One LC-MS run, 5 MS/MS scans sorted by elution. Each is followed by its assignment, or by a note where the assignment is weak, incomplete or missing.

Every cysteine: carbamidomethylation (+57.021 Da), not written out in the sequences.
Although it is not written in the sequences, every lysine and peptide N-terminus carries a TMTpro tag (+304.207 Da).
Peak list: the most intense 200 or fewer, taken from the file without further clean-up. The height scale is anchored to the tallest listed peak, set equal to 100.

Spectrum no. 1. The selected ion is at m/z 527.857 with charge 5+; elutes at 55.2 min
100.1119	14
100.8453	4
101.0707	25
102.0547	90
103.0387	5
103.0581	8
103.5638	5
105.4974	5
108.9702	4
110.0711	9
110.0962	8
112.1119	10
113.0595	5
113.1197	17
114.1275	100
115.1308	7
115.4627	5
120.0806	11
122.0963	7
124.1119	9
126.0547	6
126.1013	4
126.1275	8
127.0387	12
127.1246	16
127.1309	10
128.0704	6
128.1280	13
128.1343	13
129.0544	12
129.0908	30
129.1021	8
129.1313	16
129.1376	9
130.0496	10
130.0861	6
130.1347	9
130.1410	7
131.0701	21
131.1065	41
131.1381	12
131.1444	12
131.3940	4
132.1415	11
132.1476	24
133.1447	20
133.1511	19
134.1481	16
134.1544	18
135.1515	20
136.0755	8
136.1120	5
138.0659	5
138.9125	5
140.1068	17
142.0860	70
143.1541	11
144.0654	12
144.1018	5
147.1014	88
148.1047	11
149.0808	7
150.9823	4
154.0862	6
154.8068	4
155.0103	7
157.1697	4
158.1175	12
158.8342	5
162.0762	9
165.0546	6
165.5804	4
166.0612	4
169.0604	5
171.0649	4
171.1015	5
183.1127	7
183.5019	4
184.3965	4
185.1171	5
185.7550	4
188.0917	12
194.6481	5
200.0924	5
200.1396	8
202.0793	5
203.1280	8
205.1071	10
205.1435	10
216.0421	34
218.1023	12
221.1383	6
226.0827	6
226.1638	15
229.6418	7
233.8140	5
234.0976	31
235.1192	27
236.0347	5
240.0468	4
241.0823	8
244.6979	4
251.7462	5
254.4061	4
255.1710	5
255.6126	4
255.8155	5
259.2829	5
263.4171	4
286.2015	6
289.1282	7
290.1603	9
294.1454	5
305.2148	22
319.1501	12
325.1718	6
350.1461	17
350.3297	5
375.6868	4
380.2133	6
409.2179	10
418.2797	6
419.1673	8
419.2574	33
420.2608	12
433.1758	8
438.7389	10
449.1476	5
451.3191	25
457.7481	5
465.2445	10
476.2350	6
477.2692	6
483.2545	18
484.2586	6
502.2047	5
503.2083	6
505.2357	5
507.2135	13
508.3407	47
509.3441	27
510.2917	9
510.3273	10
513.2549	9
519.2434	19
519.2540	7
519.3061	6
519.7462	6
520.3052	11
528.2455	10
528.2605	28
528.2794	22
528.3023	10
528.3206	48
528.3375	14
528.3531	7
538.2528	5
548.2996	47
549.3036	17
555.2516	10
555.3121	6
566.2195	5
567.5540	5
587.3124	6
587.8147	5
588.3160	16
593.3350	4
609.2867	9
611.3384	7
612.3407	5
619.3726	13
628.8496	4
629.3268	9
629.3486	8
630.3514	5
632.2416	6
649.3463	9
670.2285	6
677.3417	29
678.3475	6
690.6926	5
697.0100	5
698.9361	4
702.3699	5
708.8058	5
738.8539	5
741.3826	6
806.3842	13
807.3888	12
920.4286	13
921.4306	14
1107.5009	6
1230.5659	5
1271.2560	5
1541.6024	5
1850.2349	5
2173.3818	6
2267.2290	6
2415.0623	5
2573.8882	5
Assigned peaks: 451.3191 (y1), 226.1638 (y1 2+), 508.3407 (y2), 587.3124 (y8 2+), 419.2574 (b1), 548.2996 (b2), 677.3417 (b3), 806.3842 (b4), 920.4286 (b5), 619.3726 (y3-NH3), 520.3052 (a2), 649.3463 (a3), 101.0707 (imm(Q)), 102.0547 (imm(E)), 110.0711 (imm(H)), 136.0755 (imm(Y)), 216.0421 (imm(Y(ph))), 305.2148 (tag ion), 126.1275 (reporter), 127.1246 (reporter), 127.1309 (reporter), 128.1280 (reporter), 128.1343 (reporter), 129.1313 (reporter), 129.1376 (reporter), 130.1347 (reporter), 130.1410 (reporter), 131.1381 (reporter), 131.1444 (reporter), 132.1415 (reporter), 132.1476 (reporter), 133.1447 (reporter), 133.1511 (reporter), 134.1481 (reporter), 134.1544 (reporter), 135.1515 (reporter), 103.0581 (imm(E) M+1), 420.2608 (b1 M+1), 509.3441 (y2 M+1), 549.3036 (b2 M+1), 587.8147 (y8 2+ M+1), 678.3475 (b3 M+1), 807.3888 (b4 M+1), 921.4306 (b5 M+1)
Putative IDs: {"NEEENIY[+79.9663]SVPHDSTQGK": "good, 85%", "NEEENIYS[+79.9663]VPHDSTQGK": "speculative, 15%"}
Calculated monoisotopic mass: 2634.2460 Da
Backbone bonds with an ion: 8 of 16
Observed mass: 2634.249 Da
Residues the ladder does not order: I6-V9, P10-Q15

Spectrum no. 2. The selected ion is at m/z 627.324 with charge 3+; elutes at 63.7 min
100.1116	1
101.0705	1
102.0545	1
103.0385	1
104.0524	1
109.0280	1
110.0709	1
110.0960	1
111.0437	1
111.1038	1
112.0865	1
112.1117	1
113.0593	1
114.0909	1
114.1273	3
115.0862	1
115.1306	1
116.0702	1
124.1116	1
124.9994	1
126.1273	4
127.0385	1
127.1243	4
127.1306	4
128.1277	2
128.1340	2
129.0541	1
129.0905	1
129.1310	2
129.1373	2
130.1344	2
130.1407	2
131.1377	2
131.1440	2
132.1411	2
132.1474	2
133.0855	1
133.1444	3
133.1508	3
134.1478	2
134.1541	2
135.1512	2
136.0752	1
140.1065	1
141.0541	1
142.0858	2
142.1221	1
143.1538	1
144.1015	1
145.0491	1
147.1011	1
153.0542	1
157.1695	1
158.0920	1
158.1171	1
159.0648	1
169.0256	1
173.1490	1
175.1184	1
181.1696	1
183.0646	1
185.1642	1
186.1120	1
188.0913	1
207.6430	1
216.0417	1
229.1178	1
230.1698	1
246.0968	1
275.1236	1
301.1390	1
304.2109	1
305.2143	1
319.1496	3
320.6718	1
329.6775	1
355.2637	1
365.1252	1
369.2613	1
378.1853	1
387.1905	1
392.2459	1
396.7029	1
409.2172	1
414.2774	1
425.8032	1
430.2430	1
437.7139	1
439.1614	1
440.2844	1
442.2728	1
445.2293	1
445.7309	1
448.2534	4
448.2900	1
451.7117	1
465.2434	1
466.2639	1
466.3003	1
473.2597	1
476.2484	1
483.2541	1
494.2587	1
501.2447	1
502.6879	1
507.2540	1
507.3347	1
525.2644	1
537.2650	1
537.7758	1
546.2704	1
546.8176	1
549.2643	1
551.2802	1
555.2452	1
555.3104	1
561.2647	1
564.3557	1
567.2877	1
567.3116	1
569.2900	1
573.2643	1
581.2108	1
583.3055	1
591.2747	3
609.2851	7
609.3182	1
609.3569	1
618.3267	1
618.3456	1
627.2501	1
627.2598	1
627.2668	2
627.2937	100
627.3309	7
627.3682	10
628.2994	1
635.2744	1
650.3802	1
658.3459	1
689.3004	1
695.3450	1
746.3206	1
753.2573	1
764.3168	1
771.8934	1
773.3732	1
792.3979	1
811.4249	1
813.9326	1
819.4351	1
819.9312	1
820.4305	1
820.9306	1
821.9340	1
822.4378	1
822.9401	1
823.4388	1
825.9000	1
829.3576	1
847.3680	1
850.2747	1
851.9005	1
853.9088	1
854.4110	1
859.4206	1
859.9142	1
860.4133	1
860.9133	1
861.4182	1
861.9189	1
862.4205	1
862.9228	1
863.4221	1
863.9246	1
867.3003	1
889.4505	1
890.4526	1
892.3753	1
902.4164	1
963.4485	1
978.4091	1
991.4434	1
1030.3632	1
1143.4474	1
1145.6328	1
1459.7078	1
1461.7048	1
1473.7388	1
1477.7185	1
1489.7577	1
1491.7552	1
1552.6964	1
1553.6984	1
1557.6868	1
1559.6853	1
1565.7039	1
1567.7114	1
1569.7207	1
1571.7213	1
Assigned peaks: 175.1184 (y1), 581.2108 (y3), 753.2573 (y5), 867.3003 (y6), 1030.3632 (y7), 1143.4474 (y8), 369.2613 (b1 2+), 425.8032 (b2 2+), 507.3347 (b3 2+), 564.3557 (b4 2+), 650.3802 (b6 2+), 771.8934 (b7 2+), 158.0920 (y1-NH3), 850.2747 (y6-NH3), 112.0865 (imm(R-NH3)), 136.0752 (imm(Y)), 216.0417 (imm(Y(ph))), 305.2143 (tag ion), 126.1273 (reporter), 127.1243 (reporter), 127.1306 (reporter), 128.1277 (reporter), 128.1340 (reporter), 129.1310 (reporter), 129.1373 (reporter), 130.1344 (reporter), 130.1407 (reporter), 131.1377 (reporter), 131.1440 (reporter), 132.1411 (reporter), 132.1474 (reporter), 133.1444 (reporter), 133.1508 (reporter), 134.1478 (reporter), 134.1541 (reporter), 135.1512 (reporter)
Putative IDs: {"KIYNGDY[+79.9663]YR": "fair, 80%", "KIYNGDYY[+79.9663]R": "speculative, 10%"}
Observed mass: 1878.950 Da

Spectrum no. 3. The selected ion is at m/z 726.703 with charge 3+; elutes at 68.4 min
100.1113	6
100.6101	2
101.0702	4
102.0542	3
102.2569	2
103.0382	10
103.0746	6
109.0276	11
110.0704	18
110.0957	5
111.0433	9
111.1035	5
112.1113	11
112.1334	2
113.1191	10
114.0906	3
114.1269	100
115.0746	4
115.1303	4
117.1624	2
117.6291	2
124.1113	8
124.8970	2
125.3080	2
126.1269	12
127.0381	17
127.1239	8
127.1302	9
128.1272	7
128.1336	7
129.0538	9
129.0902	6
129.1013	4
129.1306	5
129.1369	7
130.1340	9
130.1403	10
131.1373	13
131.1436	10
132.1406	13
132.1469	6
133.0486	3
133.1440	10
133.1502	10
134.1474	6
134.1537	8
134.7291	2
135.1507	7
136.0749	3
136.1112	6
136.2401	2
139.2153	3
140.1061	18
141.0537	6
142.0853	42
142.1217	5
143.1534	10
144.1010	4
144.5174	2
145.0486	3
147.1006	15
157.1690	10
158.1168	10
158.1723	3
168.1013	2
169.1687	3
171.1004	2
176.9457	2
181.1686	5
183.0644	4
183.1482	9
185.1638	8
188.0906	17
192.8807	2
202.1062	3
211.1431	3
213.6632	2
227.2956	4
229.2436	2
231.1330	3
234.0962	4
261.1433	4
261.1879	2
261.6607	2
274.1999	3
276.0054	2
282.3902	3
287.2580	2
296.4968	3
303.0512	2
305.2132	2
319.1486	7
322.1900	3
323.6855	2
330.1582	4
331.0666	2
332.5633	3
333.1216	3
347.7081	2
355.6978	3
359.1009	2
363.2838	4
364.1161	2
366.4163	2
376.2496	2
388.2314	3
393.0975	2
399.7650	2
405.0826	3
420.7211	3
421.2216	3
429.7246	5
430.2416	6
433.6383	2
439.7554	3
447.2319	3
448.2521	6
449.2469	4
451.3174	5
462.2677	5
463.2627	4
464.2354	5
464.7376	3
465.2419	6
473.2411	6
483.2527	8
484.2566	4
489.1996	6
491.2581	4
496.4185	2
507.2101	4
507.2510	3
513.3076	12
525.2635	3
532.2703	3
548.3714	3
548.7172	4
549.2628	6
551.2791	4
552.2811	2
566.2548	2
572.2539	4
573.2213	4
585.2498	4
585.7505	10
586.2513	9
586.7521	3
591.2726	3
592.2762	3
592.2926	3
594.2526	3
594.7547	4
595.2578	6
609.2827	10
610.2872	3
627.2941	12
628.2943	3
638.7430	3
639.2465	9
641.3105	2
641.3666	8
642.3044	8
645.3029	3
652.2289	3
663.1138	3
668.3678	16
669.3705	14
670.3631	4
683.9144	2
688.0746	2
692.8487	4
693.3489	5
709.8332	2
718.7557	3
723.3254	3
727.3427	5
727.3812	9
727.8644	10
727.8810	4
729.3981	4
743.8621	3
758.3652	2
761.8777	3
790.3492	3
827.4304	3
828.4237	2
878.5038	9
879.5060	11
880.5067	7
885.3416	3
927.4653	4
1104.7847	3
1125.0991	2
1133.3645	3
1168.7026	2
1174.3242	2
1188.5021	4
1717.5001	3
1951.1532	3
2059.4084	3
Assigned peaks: 451.3174 (y1), 668.3678 (y3), 878.5038 (y5), 439.7554 (y5 2+), 376.2496 (b1), 513.3076 (b2), 641.3666 (b3), 594.2526 (b7 2+), 355.6978 (b4-H2O 2+), 585.2498 (b7-H2O 2+), 101.0702 (imm(Q)), 102.0542 (imm(E)), 110.0704 (imm(H)), 136.0749 (imm(Y)), 305.2132 (tag ion), 126.1269 (reporter), 127.1239 (reporter), 127.1302 (reporter), 128.1272 (reporter), 128.1336 (reporter), 129.1306 (reporter), 129.1369 (reporter), 130.1340 (reporter), 130.1403 (reporter), 131.1373 (reporter), 131.1436 (reporter), 132.1406 (reporter), 132.1469 (reporter), 133.1440 (reporter), 133.1502 (reporter), 134.1474 (reporter), 134.1537 (reporter), 135.1507 (reporter), 594.7547 (b7 2+ M+1), 669.3705 (y3 M+1)
Putative IDs: {"AHQSESY[+79.9663]LPIGCK": "good, 85%", "AHQS[+79.9663]ESYLPIGCK": "speculative, 5%"}
Calculated monoisotopic mass: 2177.0837 Da
Backbone bonds with an ion: 7 of 12
Observed mass: 2177.087 Da
Residues the ladder does not order: S4-Y7, P9-I10, G11-C12

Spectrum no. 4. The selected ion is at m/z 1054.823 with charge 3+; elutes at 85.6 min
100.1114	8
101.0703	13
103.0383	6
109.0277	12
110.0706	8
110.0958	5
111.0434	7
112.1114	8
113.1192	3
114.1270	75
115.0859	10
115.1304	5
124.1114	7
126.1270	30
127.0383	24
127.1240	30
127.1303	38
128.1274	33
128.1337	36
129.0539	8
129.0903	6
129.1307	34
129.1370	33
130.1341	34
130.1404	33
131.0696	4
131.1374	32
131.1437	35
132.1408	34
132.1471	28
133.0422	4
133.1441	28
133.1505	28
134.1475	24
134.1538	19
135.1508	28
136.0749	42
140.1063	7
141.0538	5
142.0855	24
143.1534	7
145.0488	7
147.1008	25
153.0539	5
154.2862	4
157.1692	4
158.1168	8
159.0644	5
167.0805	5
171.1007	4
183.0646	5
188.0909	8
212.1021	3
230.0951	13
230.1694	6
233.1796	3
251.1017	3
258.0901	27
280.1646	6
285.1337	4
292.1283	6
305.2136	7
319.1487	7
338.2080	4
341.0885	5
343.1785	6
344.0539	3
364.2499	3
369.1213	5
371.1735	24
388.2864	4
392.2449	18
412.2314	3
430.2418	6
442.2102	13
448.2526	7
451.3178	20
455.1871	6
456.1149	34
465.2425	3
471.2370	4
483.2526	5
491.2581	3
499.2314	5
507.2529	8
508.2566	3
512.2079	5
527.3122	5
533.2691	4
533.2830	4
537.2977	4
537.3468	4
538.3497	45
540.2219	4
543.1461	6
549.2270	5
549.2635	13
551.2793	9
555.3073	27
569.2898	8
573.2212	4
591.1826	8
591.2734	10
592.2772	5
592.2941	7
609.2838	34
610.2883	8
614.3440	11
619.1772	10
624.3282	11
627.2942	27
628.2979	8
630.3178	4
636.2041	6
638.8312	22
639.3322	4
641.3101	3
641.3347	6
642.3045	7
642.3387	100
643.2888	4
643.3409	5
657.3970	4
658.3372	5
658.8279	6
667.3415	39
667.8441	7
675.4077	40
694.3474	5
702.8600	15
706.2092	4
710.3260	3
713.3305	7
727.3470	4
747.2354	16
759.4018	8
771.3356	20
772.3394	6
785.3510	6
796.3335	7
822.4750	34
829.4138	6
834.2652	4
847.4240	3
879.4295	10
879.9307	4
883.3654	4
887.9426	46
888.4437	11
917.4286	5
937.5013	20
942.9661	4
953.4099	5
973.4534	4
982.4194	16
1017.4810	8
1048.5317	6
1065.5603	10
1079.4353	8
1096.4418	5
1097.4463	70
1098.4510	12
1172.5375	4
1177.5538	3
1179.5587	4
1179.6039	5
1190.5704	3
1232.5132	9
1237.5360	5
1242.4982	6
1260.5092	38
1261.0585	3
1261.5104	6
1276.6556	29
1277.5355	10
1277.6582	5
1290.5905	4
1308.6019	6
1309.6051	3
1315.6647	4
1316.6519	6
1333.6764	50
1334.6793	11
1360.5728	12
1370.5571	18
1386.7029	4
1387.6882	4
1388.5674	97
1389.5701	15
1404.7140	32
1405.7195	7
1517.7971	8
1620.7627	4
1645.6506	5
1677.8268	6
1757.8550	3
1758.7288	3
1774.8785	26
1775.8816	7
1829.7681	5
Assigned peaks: 451.3178 (y1), 538.3497 (y2), 675.4077 (y3), 338.2080 (y3 2+), 822.4750 (y4), 937.5013 (y5), 1065.5603 (y6), 533.2830 (y6 2+), 1179.6039 (y7), 1276.6556 (y8), 638.8312 (y8 2+), 1333.6764 (y9), 667.3415 (y9 2+), 1404.7140 (y10), 702.8600 (y10 2+), 1517.7971 (y11), 759.4018 (y11 2+), 1677.8268 (y12), 1774.8785 (y13), 887.9426 (y13 2+), 1261.0585 (y18 2+), 392.2449 (b1), 555.3073 (b2), 642.3387 (b3), 982.4194 (b5), 1097.4463 (b6), 1260.5092 (b7), 1388.5674 (b8), 1645.6506 (b10), 1758.7288 (b11), 1829.7681 (b12), 657.3970 (y3-H2O), 1048.5317 (y6-NH3), 630.3178 (y8-NH3 2+), 1315.6647 (y9-H2O), 1316.6519 (y9-NH3), 658.3372 (y9-H2O 2+), 658.8279 (y9-NH3 2+), 1386.7029 (y10-H2O), 1387.6882 (y10-NH3), 694.3474 (y10-NH3 2+), 1757.8550 (y13-NH3), 879.4295 (y13-NH3 2+), 942.9661 (y14-H2O 2+), 537.2977 (b2-H2O), 624.3282 (b3-H2O), 1079.4353 (b6-H2O), 1242.4982 (b7-H2O), 1370.5571 (b8-H2O), 364.2499 (a1), 527.3122 (a2), 614.3440 (a3), 1232.5132 (a7), 1360.5728 (a8), 212.1021 (internal PN), 230.0951 (internal PC-CO), 251.1017 (internal YS), 258.0901 (internal PC), 285.1337 (internal FH), 292.1283 (internal YQ), 341.0885 (internal PY[+79.9663]), 371.1735 (internal PCL), 442.2102 (internal PCLA), 455.1871 (internal PNQD), 456.1149 (internal PY[+79.9663]D), 499.2314 (internal QPCL), 543.1461 (internal SPY[+79.9663]D), 591.1826 (internal YSPY[+79.9663]), 619.1772 (internal PY[+79.9663]DY), 747.2354 (internal PY[+79.9663]DYQ), 101.0703 (imm(Q)), 110.0706 (imm(H)), 133.0422 (imm(C(cam))), 136.0749 (imm(Y)), 305.2136 (tag ion), 126.1270 (reporter), 127.1240 (reporter), 127.1303 (reporter), 128.1274 (reporter), 128.1337 (reporter), 129.1307 (reporter), 129.1370 (reporter), 130.1341 (reporter), 130.1404 (reporter), 131.1374 (reporter), 131.1437 (reporter), 132.1408 (reporter), 132.1471 (reporter), 133.1441 (reporter), 133.1505 (reporter), 134.1475 (reporter), 134.1538 (reporter), 135.1508 (reporter), 639.3322 (y8 2+ M+1), 643.3409 (b3 M+1), 667.8441 (y9 2+ M+1), 879.9307 (y13-NH3 2+ M+1), 888.4437 (y13 2+ M+1), 1098.4510 (b6 M+1), 1261.5104 (b7 M+1), 1277.6582 (y8 M+1), 1334.6793 (y9 M+1), 1389.5701 (b8 M+1), 1405.7195 (y10 M+1), 1775.8816 (y13 M+1)
Putative IDs: {"SYSPY[+79.9663]DYQPCLAGPNQDFHSK": "firm, 99%"}
Calculated monoisotopic mass: 3161.4451 Da
Backbone bonds with an ion: 19 of 20
Observed mass: 3161.447 Da
Residues the ladder does not order: P4-Y5

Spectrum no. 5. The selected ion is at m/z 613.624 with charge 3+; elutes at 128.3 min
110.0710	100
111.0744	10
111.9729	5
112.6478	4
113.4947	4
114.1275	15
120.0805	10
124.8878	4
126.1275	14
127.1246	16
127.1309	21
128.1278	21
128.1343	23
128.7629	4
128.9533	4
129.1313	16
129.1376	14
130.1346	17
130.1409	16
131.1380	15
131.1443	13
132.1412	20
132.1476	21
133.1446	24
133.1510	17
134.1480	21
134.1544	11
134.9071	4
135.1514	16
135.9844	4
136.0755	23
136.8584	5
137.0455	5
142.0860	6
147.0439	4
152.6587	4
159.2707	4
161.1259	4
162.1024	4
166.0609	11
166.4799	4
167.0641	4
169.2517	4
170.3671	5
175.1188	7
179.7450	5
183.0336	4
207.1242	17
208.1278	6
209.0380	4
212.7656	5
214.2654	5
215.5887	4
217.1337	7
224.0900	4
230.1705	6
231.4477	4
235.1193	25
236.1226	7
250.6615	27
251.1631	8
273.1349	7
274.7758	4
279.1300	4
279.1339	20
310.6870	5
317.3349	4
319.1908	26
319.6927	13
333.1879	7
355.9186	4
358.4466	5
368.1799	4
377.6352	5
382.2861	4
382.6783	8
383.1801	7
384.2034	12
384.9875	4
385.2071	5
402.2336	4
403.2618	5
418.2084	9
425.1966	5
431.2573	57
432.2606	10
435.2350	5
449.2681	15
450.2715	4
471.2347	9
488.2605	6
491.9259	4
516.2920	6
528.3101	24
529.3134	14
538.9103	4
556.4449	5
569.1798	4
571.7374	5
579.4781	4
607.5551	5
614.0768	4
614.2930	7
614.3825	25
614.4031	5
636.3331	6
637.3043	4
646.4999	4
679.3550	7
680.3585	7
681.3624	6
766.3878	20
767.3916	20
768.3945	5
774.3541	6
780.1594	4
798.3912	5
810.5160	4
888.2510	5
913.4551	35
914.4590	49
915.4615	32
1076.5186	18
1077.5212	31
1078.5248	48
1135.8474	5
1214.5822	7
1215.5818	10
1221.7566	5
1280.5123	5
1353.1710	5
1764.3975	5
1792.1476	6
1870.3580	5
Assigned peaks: 279.1339 (y2), 435.2350 (y3), 679.3550 (y5), 766.3878 (y6), 913.4551 (y7), 1076.5186 (y8), 418.2084 (y3-NH3), 431.2573 (b2-H3PO4), 528.3101 (b3-H3PO4), 333.1879 (b4-H3PO4 2+), 488.2605 (internal SPFR), 110.0710 (imm(H)), 120.0805 (imm(F)), 136.0755 (imm(Y)), 126.1275 (reporter), 127.1246 (reporter), 127.1309 (reporter), 128.1278 (reporter), 128.1343 (reporter), 129.1313 (reporter), 129.1376 (reporter), 130.1346 (reporter), 130.1409 (reporter), 131.1380 (reporter), 131.1443 (reporter), 132.1412 (reporter), 132.1476 (reporter), 133.1446 (reporter), 133.1510 (reporter), 134.1480 (reporter), 134.1544 (reporter), 135.1514 (reporter), 111.0744 (imm(H) M+1), 432.2606 (b2-H3PO4 M+1), 529.3134 (b3-H3PO4 M+1), 767.3916 (y6 M+1), 768.3945 (y6 M+2)
Putative IDs: {"GS[+79.9663]PHYFSPFRPY": "good, 95%"}
Calculated monoisotopic mass: 1837.8514 Da
Backbone bonds with an ion: 6 of 11
Observed mass: 1837.850 Da
Residues the ladder does not order: G1-H4, P8-F9, P11-Y12

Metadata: The sample was prepared from Homo sapiens. The study asks how KRAS-mutant pancreatic cancer cells adapt to (K)RAS inhibitors, using temporal phosphotyrosine profiling after treatment of cell lines and patient-derived models. Treatment time points are multiplexed with TMT, so each run holds several conditions of one model. Conditions of this sample: strain: SW1990; material: pancreatic cancer cells. The digestion used trypsin. Measured on Orbitrap Exploris 480 (HCD).